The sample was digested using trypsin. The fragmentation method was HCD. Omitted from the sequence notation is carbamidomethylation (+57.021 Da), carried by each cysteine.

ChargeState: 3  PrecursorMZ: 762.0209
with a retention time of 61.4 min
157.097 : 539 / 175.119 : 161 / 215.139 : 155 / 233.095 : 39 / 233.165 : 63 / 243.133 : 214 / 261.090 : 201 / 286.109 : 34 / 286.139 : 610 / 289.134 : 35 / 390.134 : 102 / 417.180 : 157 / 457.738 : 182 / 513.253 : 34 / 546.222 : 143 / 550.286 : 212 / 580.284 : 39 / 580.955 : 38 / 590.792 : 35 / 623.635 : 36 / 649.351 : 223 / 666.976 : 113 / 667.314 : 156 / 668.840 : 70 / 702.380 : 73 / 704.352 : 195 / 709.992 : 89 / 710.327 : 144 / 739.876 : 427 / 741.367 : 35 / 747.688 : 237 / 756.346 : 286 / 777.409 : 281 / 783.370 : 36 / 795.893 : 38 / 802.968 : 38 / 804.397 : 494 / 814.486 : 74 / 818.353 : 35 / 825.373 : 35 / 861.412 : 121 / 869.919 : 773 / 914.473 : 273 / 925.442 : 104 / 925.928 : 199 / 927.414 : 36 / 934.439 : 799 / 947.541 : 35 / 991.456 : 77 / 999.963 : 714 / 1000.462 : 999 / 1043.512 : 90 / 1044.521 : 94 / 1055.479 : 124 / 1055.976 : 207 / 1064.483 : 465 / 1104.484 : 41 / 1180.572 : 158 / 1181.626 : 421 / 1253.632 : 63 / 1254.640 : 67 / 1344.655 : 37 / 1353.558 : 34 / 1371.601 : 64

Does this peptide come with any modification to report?
Yes. Reportable: carbamylation on the N-terminus.

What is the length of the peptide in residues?
The peptide has 18 residues.

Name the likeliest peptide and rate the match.
(carb)-LEMEMEAARHEHQVMLMR (almost certain)

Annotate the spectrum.
y1 175.119
y4 550.286
y5 649.351
y6 777.409
y7 914.473
y7^2 457.738
y8 1043.512
y9 1180.572
y9^2 590.792
y10^2 668.840
y11^2 704.352
y12^2 739.876
y13^2 804.397
y14^2 869.919
y15^2 934.439
y16^2 999.963
y16^3 666.976
y17^2 1064.483
y17^3 709.992
b1 157.097
b2 286.139
b3 417.180
b4 546.222
b9 1104.484
b13^2 818.353
b17^2 1055.479
y2-NH3 289.134
y8-H2O^2 513.253
y13-NH3^2 795.893
y14-NH3^2 861.412
y15-H2O^2 925.442
y15-NH3^2 925.928
y16-NH3^2 991.456
y17-NH3^2 1055.976
b11-NH3 1353.558
parent-NH3^3 756.346
internal-EM-CO 233.095
internal-EM 261.090
internal-EME 390.134
y16^3+i 667.314
y17^3+i 710.327
y16^2+i 1000.462
y8+i 1044.521